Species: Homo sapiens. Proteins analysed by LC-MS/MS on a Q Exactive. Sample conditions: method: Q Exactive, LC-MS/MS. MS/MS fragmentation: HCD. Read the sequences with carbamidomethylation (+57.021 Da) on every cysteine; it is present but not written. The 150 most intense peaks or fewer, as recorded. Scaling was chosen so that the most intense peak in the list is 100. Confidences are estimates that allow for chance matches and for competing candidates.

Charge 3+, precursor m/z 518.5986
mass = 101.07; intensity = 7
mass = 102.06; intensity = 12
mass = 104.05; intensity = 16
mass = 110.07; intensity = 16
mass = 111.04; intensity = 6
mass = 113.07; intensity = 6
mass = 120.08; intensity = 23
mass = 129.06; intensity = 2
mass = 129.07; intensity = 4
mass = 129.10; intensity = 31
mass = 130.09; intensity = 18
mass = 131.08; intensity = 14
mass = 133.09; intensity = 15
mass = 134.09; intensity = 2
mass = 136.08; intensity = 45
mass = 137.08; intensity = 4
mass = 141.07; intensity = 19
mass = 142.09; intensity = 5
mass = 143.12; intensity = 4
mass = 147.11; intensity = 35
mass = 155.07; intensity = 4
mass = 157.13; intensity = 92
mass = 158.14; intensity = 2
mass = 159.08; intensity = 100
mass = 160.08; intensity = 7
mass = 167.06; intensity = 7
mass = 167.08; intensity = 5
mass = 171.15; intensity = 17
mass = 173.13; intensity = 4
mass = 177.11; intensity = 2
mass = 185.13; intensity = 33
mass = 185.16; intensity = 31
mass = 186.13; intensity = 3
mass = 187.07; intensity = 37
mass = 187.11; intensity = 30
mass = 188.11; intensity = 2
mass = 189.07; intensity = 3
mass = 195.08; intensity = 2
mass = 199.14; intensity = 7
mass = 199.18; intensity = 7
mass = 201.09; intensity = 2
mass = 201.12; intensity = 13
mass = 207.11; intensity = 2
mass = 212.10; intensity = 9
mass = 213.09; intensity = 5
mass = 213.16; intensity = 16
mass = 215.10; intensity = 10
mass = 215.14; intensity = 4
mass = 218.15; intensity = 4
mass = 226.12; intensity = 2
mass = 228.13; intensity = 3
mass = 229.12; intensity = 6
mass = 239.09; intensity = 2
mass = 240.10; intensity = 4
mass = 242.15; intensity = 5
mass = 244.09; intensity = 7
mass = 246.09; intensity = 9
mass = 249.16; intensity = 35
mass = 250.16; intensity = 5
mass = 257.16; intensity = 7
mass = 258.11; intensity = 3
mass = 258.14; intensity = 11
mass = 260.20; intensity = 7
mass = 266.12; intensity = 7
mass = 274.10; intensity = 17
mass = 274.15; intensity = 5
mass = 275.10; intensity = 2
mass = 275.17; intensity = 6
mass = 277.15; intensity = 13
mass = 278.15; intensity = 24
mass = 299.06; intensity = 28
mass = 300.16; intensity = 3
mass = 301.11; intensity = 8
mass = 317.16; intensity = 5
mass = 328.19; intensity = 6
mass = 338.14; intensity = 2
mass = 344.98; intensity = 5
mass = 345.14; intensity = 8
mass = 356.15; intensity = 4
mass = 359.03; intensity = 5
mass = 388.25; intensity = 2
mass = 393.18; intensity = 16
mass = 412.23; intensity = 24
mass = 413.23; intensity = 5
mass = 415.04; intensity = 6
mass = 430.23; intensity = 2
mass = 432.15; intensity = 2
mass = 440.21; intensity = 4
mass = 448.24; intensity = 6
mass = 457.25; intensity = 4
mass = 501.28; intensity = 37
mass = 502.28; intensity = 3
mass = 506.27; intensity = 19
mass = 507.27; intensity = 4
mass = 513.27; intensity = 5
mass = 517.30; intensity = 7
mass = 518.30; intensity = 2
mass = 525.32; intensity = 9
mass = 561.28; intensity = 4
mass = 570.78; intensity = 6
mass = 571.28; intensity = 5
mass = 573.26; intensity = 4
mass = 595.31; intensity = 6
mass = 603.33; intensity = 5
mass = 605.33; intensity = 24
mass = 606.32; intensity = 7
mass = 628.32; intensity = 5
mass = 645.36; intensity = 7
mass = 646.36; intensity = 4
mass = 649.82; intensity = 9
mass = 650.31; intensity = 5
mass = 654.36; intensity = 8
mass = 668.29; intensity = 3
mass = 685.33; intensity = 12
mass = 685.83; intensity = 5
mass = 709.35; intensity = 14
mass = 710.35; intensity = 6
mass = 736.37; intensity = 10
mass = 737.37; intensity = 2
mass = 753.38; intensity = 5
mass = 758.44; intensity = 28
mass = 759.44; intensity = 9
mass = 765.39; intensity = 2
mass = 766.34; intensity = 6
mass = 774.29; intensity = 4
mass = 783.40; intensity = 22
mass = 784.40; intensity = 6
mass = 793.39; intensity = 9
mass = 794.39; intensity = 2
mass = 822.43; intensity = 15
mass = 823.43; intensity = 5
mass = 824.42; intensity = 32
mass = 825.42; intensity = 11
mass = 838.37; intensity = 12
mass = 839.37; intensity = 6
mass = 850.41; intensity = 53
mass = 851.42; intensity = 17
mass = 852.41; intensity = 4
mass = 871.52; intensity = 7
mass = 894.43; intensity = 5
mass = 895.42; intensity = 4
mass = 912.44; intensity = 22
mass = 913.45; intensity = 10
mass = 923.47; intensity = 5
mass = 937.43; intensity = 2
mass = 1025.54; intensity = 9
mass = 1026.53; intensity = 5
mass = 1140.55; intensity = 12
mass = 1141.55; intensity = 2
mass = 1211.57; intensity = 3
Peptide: ALASADLEEEIHQK
Confidence in the match: 0.99
Close rivals: none
Modified residues: none; Molecular formula: C66H108N18O25; Monoisotopic mass: 1552.7733 Da; Precursor error: +0.4 ppm; Explained intensity: 30%; Protein: RNA-binding protein 34 (RBM34, P42696); Residues the ladder does not order: A1-L2
Labelled peaks:
101.07	Q immonium
102.06	E immonium
110.07	H immonium
129.10	y1-H2O
130.09	y1-NH3
147.11	y1
157.13	a2
158.14	a2 isotope
185.13	b2
186.13	b2 isotope
257.16	y2-H2O
258.14	y2-NH3
274.10	SAD internal
275.10	SAD internal isotope
275.17	y2
300.16	ADL internal
345.14	ASAD internal
412.23	y3
413.23	y3 isotope
513.27	y8^2+
525.32	y4
570.78	y9^2+
571.28	y9^2+ isotope
649.82	y11^2+
654.36	y5
685.33	y12^2+
685.83	y12^2+ isotope
753.38	b8-H2O
765.39	y6-H2O
783.40	y6
784.40	y6 isotope
894.43	y7-H2O
895.42	y7-NH3
912.44	y7
913.45	y7 isotope
1025.54	y8
1140.55	y9
1141.55	y9 isotope
1211.57	y10